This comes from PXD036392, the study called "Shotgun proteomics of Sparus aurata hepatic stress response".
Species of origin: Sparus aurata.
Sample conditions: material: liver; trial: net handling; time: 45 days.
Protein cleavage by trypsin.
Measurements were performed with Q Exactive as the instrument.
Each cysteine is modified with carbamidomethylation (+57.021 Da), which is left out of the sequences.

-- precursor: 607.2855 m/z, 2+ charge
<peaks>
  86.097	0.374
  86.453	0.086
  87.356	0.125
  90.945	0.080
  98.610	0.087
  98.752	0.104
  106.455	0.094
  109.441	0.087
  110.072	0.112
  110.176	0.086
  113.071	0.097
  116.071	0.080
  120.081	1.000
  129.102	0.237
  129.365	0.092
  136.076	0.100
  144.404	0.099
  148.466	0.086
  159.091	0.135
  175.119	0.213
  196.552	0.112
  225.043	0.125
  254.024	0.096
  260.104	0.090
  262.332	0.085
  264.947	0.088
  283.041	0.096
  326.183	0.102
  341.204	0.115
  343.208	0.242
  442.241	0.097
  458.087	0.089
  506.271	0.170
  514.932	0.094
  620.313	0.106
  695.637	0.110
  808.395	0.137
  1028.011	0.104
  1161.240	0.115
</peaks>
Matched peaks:
175.12	y1 +R
343.21	y3 +PA
506.27	y4 +Y
620.31	y5 +N
808.40	y7 +ST
326.18	y3-17
120.08	F immonium
136.08	Y immonium
Candidates:
  (pyro)-QFFSTNYPAR (near certain)
Modifications: cyclisation to pyroglutamate on the N-terminus
Molecular formula: C57H76N14O16
Precursor mass error: +0.1 ppm
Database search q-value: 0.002
From protein: 2-iminobutanoate/2-iminopropanoate deaminase (RIDA, A0A671VBT4)
Residues: 98-107
Order not shown by the fragments: Q1-F3, S4-T5, P8-A9